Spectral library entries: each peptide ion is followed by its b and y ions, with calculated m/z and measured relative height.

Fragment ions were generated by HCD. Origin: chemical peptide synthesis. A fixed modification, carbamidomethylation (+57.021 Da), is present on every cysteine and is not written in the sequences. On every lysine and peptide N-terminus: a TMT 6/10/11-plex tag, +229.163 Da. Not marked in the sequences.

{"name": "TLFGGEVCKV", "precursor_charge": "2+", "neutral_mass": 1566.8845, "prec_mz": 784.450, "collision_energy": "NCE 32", "Mz": [331.218,444.302,475.344,591.370,619.344,635.375,648.392,705.413,725.910,734.443,834.456,863.486,920.507,933.524,977.529,1093.555,1124.597,1237.681], "h": [94,100,25,72,2,47,22,13,74,42,39,9,20,22,69,11,57,35], "assignment": ["b1","b2","y2","b3","y9^2","y3","b4","b5","b9^2","y4","b6","y5","y6","b7","y7","b8","y8","y9"]}

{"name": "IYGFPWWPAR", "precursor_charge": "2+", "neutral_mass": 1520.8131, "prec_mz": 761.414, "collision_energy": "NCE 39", "Mz": [175.119,343.209,343.254,506.318,529.288,563.339,710.407,715.367,807.460,812.420,959.489,993.540,1016.510,1179.573,1347.709], "h": [62,45,73,26,13,49,100,5,8,51,7,45,30,80,6], "assignment": ["y1","y3","b1","b2","y4","b3","b4","y5","b5","y6","y7","b6","y8","y9","b9"]}

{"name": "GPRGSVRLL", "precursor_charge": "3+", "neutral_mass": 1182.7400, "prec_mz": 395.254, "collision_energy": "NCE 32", "Mz": [132.102,245.186,270.676,287.192,299.187,342.703,392.237,400.759,449.285,470.288,500.355,587.388,644.409,783.467], "h": [30,12,46,100,9,20,45,46,50,5,21,27,75,12], "assignment": ["y1","y2","b3^2","b1","b4^2","b5^2","b6^2","y7^2","y8^2","b7^2","y4","y5","y6","b6"]}

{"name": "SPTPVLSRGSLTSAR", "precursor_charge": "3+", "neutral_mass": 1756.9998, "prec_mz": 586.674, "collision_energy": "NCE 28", "Mz": [175.119,317.202,333.188,434.236,467.757,515.303,534.324,547.320,562.835,606.351,622.359,634.352,662.893,691.373,711.424,713.417,721.410,756.933,792.451,824.508], "h": [81,67,4,8,6,35,53,10,6,6,12,9,15,50,45,23,100,30,80,10], "assignment": ["y1","b1","y3","y4","y9^2","b3","b8^2","y5","b9^2","b10^2","y12^2","y6","b11^2","y7","b5","b12^2","y14^2","b13^2","b14^2","b6"]}

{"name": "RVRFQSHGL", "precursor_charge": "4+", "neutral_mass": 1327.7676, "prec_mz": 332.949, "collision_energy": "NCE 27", "Mz": [132.102,189.123,193.639,214.485,243.174,306.194,321.224,335.205,380.891,394.758,399.898,413.214,458.788,502.304], "h": [77,58,6,4,2,11,6,39,100,24,52,3,26,92], "assignment": ["y1","y2","b1^2","b3^3","b2^2","b5^3","b3^2","b6^3","b7^3","b4^2","b8^3","y4","b5^2","b6^2"]}

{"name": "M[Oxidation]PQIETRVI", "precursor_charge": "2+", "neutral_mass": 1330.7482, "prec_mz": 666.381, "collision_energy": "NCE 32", "Mz": [231.170,377.206,387.271,478.282,488.319,551.300,600.834,602.317,617.362,715.401,730.446,844.444,858.504,955.557], "h": [9,74,5,6,100,30,12,8,7,10,7,26,3,93], "assignment": ["y2","b1","y3","y8^2","y4","b7^2","b8^2","b3","y5","b4","y6","b5","y7","y8"]}

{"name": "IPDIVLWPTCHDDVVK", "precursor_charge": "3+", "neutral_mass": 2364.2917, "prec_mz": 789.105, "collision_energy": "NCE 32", "Mz": [343.254,376.276,471.266,475.344,551.282,555.334,574.413,601.805,650.332,668.418,689.440,743.372,767.486,781.424,799.914,804.466,838.937,880.570,896.451,905.990,941.525,945.985,995.519,1012.030,1066.650,1101.556,1202.604,1264.750,1299.656,1485.736], "h": [52,26,23,26,16,23,19,3,100,26,26,35,55,3,6,35,10,94,13,6,23,10,6,23,45,10,13,3,55,6], "assignment": ["b1","y1","y6^2","y2","y7^2","b3","y3","y8^2","y9^2","b4","y4","y10^2","b5","b11^2","y11^2","y5","b12^2","b6","b13^2","y13^2","y6","b14^2","b15^2","y15^2","b7","y7","y8","b9","y9","y10"]}

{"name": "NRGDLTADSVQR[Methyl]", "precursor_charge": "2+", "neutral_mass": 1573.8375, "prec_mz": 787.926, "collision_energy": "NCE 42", "Mz": [189.135,317.193,344.213,443.751,500.314,503.294,536.783,557.336,580.299,616.323,618.321,629.833,672.363,689.358,693.862,790.405,886.494,903.489,957.531,1072.558,1075.538,1159.590,1258.659,1386.718], "h": [100,6,10,5,11,88,56,4,23,5,5,6,39,6,11,6,5,26,5,45,8,5,7,5], "assignment": ["y1","y2","b1","b6^2","b2","y4","b8^2","b3","b9^2","y11^2","y5","b10^2","b4","y6","b11^2","y7","b6","y8","b7","b8","y10","b9","b10","b11"]}

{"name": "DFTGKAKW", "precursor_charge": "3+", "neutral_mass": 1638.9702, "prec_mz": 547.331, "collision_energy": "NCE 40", "Mz": [345.197,492.266,504.300,524.339,539.818,562.355,574.863,593.313,633.392,648.397], "h": [100,15,13,24,7,26,23,19,32,75], "assignment": ["b1","b2","b5^2","y5^2","b6^2","y2","y6^2","b3","y3","y7^2"]}

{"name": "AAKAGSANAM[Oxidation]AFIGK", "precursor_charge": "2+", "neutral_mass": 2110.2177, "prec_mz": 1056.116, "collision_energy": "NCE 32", "Mz": [301.207,372.244,376.276,433.297,546.381,674.376,693.450,709.895,729.502,764.487,783.429,800.539,839.971,857.561,868.482,870.498,906.016,911.522,944.593,982.559,1015.630,1096.602,1129.673,1200.710,1254.671,1311.693,1347.745,1382.730,1418.783,1565.851,1678.935], "h": [20,13,42,100,45,13,32,15,54,23,29,39,30,9,6,9,22,7,15,10,69,8,19,20,7,19,9,16,7,16,15], "assignment": ["b1","b2","y1","y2","y3","b10^2","y4","b11^2","b3","y5","b12^2","b4","b13^2","b5","b14^2","y13^2","y14^2","y6","b6","y7","b7","y8","b8","b9","y10","y11","b10","y12","b11","b12","b13"]}

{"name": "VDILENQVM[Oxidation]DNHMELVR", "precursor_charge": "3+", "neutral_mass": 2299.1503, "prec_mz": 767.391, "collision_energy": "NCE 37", "Mz": [175.119,274.187,329.239,387.271,392.710,444.266,449.732,507.245,516.314,557.350,580.763,647.354,670.434,784.413,799.476,898.456,913.519,1041.578,1140.646,1160.519,1259.587], "h": [35,9,13,16,4,76,2,1,16,100,2,10,85,5,61,7,25,16,3,5,1], "assignment": ["y1","y2","b1","y3","y6^2","b2","y7^2","y8^2","y4","b3","y9^2","y5","b4","y6","b5","y7","b6","b7","b8","y9","y10"]}

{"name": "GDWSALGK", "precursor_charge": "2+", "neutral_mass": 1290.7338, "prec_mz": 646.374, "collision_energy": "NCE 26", "Mz": [287.192,376.276,402.219,433.297,546.381,588.298,617.418,675.330,704.450,746.367,859.451,890.530,916.473,1005.557], "h": [7,12,100,38,23,21,20,21,29,21,28,75,8,8], "assignment": ["b1","y1","b2","y2","y3","b3","y4","b4","y5","b5","b6","y6","b7","y7"]}

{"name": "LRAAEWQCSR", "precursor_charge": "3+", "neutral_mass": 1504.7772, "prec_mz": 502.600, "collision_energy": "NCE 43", "Mz": [175.119,250.181,262.151,285.700,321.218,343.254,385.740,422.182,478.779,499.355,542.809,550.240,582.272,622.824,641.430,736.320,770.472,865.362,936.399,956.552,1007.436,1084.610], "h": [100,52,38,8,12,36,97,67,37,2,43,69,5,5,3,58,23,16,12,9,21,2], "assignment": ["y1","b2^2","y2","b3^2","b4^2","b1","b5^2","y3","b6^2","b2","b7^2","y4","y9^2","b8^2","b4","y5","b5","y6","y7","b6","y8","b7"]}